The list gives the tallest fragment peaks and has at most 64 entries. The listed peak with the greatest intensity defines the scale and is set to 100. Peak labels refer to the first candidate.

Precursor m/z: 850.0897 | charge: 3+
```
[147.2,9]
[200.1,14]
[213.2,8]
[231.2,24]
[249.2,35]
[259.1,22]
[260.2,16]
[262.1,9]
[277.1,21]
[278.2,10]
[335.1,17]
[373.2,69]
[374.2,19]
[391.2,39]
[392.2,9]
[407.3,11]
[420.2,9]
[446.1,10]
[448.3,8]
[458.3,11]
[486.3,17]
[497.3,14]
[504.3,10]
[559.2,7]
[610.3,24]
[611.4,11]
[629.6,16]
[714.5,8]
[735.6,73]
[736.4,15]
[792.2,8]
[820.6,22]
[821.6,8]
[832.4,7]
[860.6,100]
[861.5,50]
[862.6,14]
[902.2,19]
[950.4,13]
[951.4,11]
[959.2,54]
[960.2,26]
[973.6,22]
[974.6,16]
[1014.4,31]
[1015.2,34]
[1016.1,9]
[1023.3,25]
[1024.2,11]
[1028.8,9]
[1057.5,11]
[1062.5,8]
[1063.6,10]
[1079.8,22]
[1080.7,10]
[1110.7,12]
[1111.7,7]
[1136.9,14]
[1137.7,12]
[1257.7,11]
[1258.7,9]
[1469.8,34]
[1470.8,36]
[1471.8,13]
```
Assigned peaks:
- 147.2: y(1)
- 260.2: y(2)
- 407.3: y(3)
- 860.6: y(7)
- 973.6: y(8)
- 1110.7: y(9)
- 1257.7: y(10)
- 629.6: y(10)++
- 420.2: y(10)+++
- 458.3: y(11)+++
- 1469.8: y(12)
- 735.6: y(12)++
- 792.2: y(13)++
- 820.6: y(14)++
- 902.2: y(15)++
- 959.2: y(16)++
- 1023.3: y(17)++
- 1079.8: y(18)++
- 1136.9: y(19)++
- 277.1: b(2)
- 391.2: b(3)
- 504.3: b(4)
- 1015.2: b(17)++
- 259.1: b(2)-H2O
- 373.2: b(3)-H2O
- 486.3: b(4)-H2O
- 249.2: a(2)
- 374.2: b(3)-H2O iso1
- 392.2: b(3) iso1
- 861.5: y(7) iso1
- 974.6: y(8) iso1
- 1111.7: y(9) iso1
- 1258.7: y(10) iso1
- 1470.8: y(12) iso1
Call: EFNLQNM[Dioxidation]GLPDFHIPENLFLK [likely, 80%]

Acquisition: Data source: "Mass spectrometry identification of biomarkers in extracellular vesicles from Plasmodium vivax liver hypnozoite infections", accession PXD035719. Sample conditions: material: plasma extracellular vesicles. For digestion, trypsin was used. Mass spectrometer: Orbitrap Fusion Lumos. Fragmentation method: HCD. Expect fragment mass errors of up to 0.5 m/z.